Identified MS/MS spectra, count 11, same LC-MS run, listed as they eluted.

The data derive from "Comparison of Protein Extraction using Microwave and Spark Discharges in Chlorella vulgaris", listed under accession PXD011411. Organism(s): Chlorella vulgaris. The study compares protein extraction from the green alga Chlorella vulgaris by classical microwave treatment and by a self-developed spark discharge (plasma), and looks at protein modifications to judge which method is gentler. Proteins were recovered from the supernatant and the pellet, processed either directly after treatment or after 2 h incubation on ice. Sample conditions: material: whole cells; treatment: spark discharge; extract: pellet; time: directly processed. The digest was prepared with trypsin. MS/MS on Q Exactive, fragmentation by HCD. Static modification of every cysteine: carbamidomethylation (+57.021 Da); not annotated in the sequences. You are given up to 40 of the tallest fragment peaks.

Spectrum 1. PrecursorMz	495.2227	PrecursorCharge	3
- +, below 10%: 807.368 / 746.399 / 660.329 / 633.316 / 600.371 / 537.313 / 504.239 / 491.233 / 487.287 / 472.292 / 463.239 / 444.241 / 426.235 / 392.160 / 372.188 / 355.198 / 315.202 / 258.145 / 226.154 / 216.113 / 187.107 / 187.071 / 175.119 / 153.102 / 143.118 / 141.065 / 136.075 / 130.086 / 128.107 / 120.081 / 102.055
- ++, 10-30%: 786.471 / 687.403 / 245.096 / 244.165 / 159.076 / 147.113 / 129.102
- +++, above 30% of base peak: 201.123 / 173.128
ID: DAPM[+15.9949]FVM[+15.9949]GVNNEK (confidence 90%)
Calculated mass: 1482.6483 Da
Backbone bonds with an ion: 5 of 12
Taxon: Chlorella vulgaris
Peak assignments: imm(E) at 102.055 | imm(F) at 120.081 | y1-H2O at 129.102 | y1-NH3 at 130.086 | y1 at 147.113 | a2 at 159.076 | b2 at 187.071 | y2-H2O at 258.145 | y3-H2O at 372.188 | y4 at 504.239 | y6 at 660.329 | y7 at 807.368
Probable second peptide in the scan: SIVSLTAAPK, 2+, precursor 493.80. Ions: b2 at 201.123 | y2 at 244.165 | y3 at 315.202 | y5 at 487.287 | y6 at 600.371 | y7 at 687.403 | y8 at 786.471

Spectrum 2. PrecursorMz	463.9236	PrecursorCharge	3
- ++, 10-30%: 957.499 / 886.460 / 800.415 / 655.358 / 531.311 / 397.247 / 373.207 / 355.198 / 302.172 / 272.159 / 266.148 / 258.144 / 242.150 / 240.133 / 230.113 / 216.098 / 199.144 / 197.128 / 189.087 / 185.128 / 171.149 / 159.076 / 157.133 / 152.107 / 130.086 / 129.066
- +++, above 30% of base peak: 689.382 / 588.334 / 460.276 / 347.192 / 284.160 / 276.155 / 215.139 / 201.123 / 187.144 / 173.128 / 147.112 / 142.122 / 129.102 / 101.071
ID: LTSLASQTGALAEK (confidence 99%)
Calculated mass: 1388.7511 Da
Backbone bonds with an ion: 9 of 13
Taxon: Chlorella vulgaris
Peak assignments: imm(Q) at 101.071 | GA internal at 129.066 | y1-H2O at 129.102 | y1-NH3 at 130.086 | y1 at 147.112 | LA-CO internal at 157.133 | AS internal at 159.076 | SL-CO internal at 173.128 | LA internal at 185.128 | a2 at 187.144 | TS internal at 189.087 | b2-H2O at 197.128 | SL internal at 201.123 | b2 at 215.139 | SQ internal at 216.098 | QT internal at 230.113 | GAL internal at 242.150 | y2-H2O at 258.144 | SLA internal at 272.159 | y2 at 276.155 | b3-H2O at 284.160 | b3 at 302.172 | y3 at 347.192 | TSLA internal at 373.207 | b4-H2O at 397.247 | y4 at 460.276 | y5 at 531.311 | y6 at 588.334 | y7 at 689.382 | y8-NH3 at 800.415 | y9-H2O at 886.460 | y10-H2O at 957.499

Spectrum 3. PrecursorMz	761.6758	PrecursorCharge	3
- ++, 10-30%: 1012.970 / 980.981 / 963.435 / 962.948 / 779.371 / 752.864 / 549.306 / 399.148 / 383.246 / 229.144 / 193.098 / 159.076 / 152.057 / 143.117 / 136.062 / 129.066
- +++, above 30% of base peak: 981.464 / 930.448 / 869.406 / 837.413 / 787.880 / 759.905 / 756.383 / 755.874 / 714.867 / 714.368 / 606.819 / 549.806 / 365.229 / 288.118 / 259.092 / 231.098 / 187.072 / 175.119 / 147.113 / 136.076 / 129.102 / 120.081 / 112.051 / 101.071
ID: EETGEYM[+15.9949]SQDEINEIRPAR (confidence 90%)
Calculated mass: 2282.0121 Da
Backbone bonds with an ion: 7 of 18
Taxon: Chlorella vulgaris
Peak assignments: imm(Q) at 101.071 | imm(Y) at 136.076 | y1 at 175.119 | a2 at 231.098 | b2 at 259.092 | ETG internal at 288.118 | b4-H2O at 399.148 | y9(2+) at 549.306 | y10(2+) at 606.819 | y12(2+) at 714.368 | y12(2+) iso1 at 714.867 | y13-NH3(2+) at 779.371 | y13(2+) at 787.880 | y14-CH4SO(2+) at 837.413 | y14(2+) at 869.406 | y17(2+) at 1012.970

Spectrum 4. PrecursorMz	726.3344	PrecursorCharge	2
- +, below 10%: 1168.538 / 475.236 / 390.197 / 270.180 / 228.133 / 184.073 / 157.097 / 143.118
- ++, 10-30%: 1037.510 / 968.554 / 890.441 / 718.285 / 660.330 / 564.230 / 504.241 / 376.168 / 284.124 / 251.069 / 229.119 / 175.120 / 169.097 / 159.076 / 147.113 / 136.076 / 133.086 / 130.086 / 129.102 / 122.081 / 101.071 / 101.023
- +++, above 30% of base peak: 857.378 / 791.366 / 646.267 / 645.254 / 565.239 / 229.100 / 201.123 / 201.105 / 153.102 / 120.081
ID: DAPMFVMGVNNEK (confidence 99%)
Calculated mass: 1450.6585 Da
Backbone bonds with an ion: 8 of 12
Taxon: Chlorella vulgaris
Peak assignments: imm(F) at 120.081 | y1-H2O at 129.102 | y1-NH3 at 130.086 | y1 at 147.113 | a2 at 159.076 | b3 at 284.124 | PMF internal at 376.168 | y3 at 390.197 | PMFV internal at 475.236 | y4 at 504.241 | y6 at 660.330 | y7 at 791.366 | y8 at 890.441 | y9 at 1037.510 | y10 at 1168.538

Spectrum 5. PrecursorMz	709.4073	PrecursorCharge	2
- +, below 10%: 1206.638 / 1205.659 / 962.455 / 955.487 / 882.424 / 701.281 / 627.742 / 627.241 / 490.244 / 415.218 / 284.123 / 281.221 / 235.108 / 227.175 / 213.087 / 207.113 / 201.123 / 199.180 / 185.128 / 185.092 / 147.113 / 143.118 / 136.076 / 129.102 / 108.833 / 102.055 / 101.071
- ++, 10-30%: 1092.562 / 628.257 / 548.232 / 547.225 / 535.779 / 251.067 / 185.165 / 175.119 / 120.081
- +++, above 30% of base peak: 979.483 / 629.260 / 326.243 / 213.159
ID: VLIIPSSLAYGER (confidence 90%)
Calculated mass: 1416.7977 Da
Backbone bonds with an ion: 5 of 12
Taxon: Chlorella vulgaris
Peak assignments: imm(E) at 102.055 | imm(Y) at 136.076 | y1 at 175.119 | PS internal at 185.092 | LA internal at 185.128 | a2 at 185.165 | LI-CO internal at 199.180 | SL internal at 201.123 | AY-CO internal at 207.113 | b2 at 213.159 | LI internal at 227.175 | AY internal at 235.108 | b3 at 326.243 | y9(2+) at 490.244 | y8 at 882.424 | y9-NH3 at 962.455 | y9 at 979.483 | y10 at 1092.562 | y11 at 1205.659

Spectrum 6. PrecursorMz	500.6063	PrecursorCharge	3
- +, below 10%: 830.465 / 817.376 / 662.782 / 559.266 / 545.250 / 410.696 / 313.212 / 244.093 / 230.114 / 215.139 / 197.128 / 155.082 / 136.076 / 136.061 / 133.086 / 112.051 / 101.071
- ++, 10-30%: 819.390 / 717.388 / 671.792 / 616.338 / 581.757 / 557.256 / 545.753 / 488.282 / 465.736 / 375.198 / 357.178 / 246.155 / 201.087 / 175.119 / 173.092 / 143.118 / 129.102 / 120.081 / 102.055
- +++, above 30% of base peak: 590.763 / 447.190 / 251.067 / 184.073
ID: AEINELITQLEAR (confidence 99%)
Calculated mass: 1498.7991 Da
Backbone bonds with an ion: 9 of 12
Taxon: Chlorella vulgaris
Peak assignments: imm(Q) at 101.071 | imm(E) at 102.055 | a2 at 173.092 | y1 at 175.119 | b2 at 201.087 | y2 at 246.155 | EIN internal at 357.178 | y3 at 375.198 | y4 at 488.282 | b5 at 557.256 | y5 at 616.338 | y6 at 717.388 | y7 at 830.465

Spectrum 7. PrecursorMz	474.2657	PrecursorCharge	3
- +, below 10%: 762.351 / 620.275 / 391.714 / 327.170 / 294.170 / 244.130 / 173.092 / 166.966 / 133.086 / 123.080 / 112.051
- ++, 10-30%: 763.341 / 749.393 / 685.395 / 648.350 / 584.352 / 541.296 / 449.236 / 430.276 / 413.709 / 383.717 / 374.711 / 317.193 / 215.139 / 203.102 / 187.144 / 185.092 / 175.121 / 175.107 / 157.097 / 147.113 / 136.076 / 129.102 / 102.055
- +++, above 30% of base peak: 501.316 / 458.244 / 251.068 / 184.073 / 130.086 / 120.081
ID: TTLTAAITM[+15.9949]ALAAR (confidence 99%)
Calculated mass: 1419.7756 Da
Backbone bonds with an ion: 7 of 13
Taxon: Chlorella vulgaris
Peak assignments: a2 at 175.107 | y1 at 175.121 | b2-H2O at 185.092 | b2 at 203.102 | TAA internal at 244.130 | y3 at 317.193 | y4 at 430.276 | y5 at 501.316 | b6-H2O at 541.296 | y6-CH4SO at 584.352 | y6 at 648.350 | y7-CH4SO at 685.395 | y7 at 749.393

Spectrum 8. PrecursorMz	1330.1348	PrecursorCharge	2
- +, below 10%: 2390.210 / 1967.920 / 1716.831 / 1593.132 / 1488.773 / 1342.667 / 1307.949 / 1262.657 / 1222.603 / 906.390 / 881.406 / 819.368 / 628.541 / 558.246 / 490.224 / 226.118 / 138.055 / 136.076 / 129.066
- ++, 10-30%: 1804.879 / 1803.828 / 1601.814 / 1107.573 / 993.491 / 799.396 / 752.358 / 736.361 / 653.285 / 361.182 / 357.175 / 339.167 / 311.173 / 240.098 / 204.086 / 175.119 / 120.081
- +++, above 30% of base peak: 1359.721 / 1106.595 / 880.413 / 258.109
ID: EQVFSTYSDDQPGVLIQVYEGER (confidence 95%)
Calculated mass: 2658.2449 Da
Backbone bonds with an ion: 14 of 22
Taxon: Chlorella vulgaris
Peak assignments: imm(F) at 120.081 | imm(Y) at 136.076 | y1 at 175.119 | QP internal at 226.118 | b2-H2O at 240.098 | b2 at 258.109 | b3-H2O at 339.167 | b3 at 357.175 | y3 at 361.182 | y4 at 490.224 | y5 at 653.285 | y6 at 752.358 | y7 at 880.413 | y8 at 993.491 | y9 at 1106.595 | y11 at 1262.657 | y12 at 1359.721 | y16 at 1804.879 | y17 at 1967.920

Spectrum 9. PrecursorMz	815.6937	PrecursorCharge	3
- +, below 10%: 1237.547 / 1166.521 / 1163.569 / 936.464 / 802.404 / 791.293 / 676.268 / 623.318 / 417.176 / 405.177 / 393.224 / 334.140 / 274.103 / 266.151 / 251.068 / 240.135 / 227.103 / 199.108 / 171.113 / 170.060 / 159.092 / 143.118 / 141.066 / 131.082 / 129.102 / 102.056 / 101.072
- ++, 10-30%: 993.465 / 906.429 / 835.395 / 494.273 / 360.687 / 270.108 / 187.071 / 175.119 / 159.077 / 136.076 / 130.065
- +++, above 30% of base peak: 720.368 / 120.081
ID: GEFPGDYGWDSAGLSADPETFAR (confidence 99%)
Calculated mass: 2444.0557 Da
Backbone bonds with an ion: 11 of 22
Taxon: Chlorella vulgaris
Peak assignments: imm(E) at 102.056 | imm(F) at 120.081 | imm(Y) at 136.076 | GL-CO internal at 143.118 | a2 at 159.077 | imm(W) at 159.092 | GL internal at 171.113 | y1 at 175.119 | b2 at 187.071 | PE-CO internal at 199.108 | PE internal at 227.103 | PGD internal at 270.108 | DSA internal at 274.103 | b3 at 334.140 | y6(2+) at 360.687 | y3 at 393.224 | FPGD internal at 417.176 | y4 at 494.273 | y5 at 623.318 | PGDYGW internal at 676.268 | y6 at 720.368 | y7 at 835.395 | y8 at 906.429 | y9 at 993.465 | y11 at 1163.569

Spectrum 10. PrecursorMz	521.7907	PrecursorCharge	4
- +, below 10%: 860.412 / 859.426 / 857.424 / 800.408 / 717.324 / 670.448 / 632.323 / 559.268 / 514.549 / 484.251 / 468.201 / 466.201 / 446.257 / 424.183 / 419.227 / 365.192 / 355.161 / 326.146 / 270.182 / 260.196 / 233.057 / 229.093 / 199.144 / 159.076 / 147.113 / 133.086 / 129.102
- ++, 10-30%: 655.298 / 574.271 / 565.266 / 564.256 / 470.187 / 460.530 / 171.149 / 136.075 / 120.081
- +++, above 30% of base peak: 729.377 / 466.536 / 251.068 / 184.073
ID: VVAAYLLAALGGNAAPGEADIK (confidence 90%)
Calculated mass: 2083.1314 Da
Backbone bonds with an ion: 8 of 21
Taxon: Chlorella vulgaris
Peak assignments: y1-H2O at 129.102 | imm(Y) at 136.075 | y1 at 147.113 | a2 at 171.149 | b2 at 199.144 | GGN internal at 229.093 | y2 at 260.196 | b3 at 270.182 | APGE internal at 355.161 | y7(2+) at 365.192 | AAYL internal at 419.227 | y4 at 446.257 | PGEAD internal at 470.187 | y6 at 632.323 | y7 at 729.377 | y8 at 800.408

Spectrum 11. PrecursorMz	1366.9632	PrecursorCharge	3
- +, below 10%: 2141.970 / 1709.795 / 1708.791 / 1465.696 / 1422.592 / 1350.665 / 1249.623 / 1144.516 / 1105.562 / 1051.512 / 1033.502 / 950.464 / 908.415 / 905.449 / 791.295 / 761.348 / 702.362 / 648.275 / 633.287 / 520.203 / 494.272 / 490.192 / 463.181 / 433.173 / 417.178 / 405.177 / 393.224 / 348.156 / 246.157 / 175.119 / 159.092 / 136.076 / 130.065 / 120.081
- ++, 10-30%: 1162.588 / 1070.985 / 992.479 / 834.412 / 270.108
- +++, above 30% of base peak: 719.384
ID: FLGPYSDGLTPSYLNGEFPGDYGWDTSGLSADPQTFAR (confidence 90%)
Calculated mass: 4097.8596 Da
Backbone bonds with an ion: 18 of 37
Taxon: Chlorella vulgaris
Peak assignments: imm(F) at 120.081 | imm(Y) at 136.076 | imm(W) at 159.092 | y1 at 175.119 | y2 at 246.157 | PGD internal at 270.108 | PYS internal at 348.156 | y3 at 393.224 | GPYS internal at 405.177 | FPGD internal at 417.178 | PGDY internal at 433.173 | PYSD internal at 463.181 | WDTS internal at 490.192 | y4 at 494.272 | PYSDG internal at 520.203 | PYSDGL internal at 633.287 | y6-NH3 at 702.362 | y6 at 719.384 | y7 at 834.412 | y8 at 905.449 | b9 at 950.464 | y9 at 992.479 | b10-H2O at 1033.502 | b10 at 1051.512 | y20(2+) at 1070.985 | y10 at 1105.562 | y21(2+) at 1144.516 | y11 at 1162.588 | y12 at 1249.623 | y13 at 1350.665 | y14 at 1465.696 | y16 at 1708.791 | y16 iso1 at 1709.795